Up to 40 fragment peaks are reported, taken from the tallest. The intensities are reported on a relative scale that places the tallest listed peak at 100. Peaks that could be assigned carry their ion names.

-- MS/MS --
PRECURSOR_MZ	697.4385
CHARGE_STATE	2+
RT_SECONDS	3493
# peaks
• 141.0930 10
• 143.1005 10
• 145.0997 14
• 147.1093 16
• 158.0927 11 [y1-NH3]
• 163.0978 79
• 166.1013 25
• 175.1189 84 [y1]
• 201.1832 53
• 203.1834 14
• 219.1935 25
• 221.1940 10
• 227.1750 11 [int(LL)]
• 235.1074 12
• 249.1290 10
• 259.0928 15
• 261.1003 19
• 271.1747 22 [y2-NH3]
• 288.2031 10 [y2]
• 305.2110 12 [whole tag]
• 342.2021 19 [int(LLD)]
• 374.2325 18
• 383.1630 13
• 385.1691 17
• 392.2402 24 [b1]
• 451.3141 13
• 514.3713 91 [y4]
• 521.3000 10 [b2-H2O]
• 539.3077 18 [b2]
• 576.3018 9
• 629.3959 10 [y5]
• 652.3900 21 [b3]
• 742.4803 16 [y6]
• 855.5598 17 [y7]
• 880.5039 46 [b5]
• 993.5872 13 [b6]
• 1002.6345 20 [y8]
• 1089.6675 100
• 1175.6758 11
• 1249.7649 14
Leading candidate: [+304.2054]-SFLLDLLLR (99%)
Modified residues: an iTRAQ 8-plex tag on the N-terminus
Theoretical neutral mass: 1392.8647 Da
Precursor error: -1.6 ppm
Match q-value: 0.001
Protein match: Guanylate-binding protein N-terminal domain-containing protein (PCOR1329_LOCUS40207, A0ABN9TLD0)

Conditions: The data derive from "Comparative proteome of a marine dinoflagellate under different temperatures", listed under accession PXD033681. Origin (species): Prorocentrum donghaiense. Trizol protein extraction, reduction/alkylation, trypsin digestion, C18 desalting, iTRAQ 8-plex labelling, high-pH reversed-phase fractionation, nano-LC-MS/MS on a Q Exactive. Sample details: material: cells; medium: K medium in filtered seawater (30 psu); itraq mix: 19, 22, 25 and 28 °C, two biological replicates each. The peptides come from proteins digested with trypsin. How were the spectra acquired? On Q Exactive, using HCD.